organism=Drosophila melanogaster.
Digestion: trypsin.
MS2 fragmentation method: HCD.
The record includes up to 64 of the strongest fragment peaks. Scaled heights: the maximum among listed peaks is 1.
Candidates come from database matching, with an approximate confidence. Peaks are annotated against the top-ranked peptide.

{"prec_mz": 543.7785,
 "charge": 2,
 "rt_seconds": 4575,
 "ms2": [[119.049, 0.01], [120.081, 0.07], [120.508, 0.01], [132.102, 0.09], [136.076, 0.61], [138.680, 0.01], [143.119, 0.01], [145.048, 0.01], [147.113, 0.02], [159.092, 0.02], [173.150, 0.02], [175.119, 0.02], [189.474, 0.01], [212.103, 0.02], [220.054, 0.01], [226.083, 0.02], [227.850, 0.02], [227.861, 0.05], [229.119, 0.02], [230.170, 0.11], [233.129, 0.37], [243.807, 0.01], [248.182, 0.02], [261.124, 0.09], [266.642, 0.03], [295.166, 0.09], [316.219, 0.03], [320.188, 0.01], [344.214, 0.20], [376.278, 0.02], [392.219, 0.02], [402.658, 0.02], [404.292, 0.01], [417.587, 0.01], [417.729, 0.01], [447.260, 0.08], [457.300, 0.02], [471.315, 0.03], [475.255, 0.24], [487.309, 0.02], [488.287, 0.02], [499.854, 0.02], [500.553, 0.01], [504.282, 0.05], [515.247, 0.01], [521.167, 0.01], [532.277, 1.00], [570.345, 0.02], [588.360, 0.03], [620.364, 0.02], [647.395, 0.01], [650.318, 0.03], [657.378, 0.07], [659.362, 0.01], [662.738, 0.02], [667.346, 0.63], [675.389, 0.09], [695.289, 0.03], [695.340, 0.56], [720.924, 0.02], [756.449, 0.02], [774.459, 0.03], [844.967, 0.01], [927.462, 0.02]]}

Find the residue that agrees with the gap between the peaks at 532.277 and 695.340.
Observed difference: 163.063. Matching residue: tyrosine (Y). Residue mass: 163.063.

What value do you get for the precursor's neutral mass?
It is 1085.542 Da, since (m/z − 1.00728) × 2 gives that value.

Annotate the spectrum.
132.102 = y1 +L, 295.166 = y2 +Y, 392.219 = y3 +P, 344.214 = b1 +[TMT6plex]-N, 475.255 = b2 +M, 532.277 = b3 +G, 695.340 = b4 +Y, 515.247 = b3-NH3, 316.219 = a1, 447.260 = a2, 504.282 = a3, 667.346 = a4, 233.129 = internal YP-CO, 261.124 = internal YP, 136.076 = Y immonium, 230.170 = whole tag

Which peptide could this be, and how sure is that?
1. [TMT6plex]-NMGYPYL (prob. 0.98)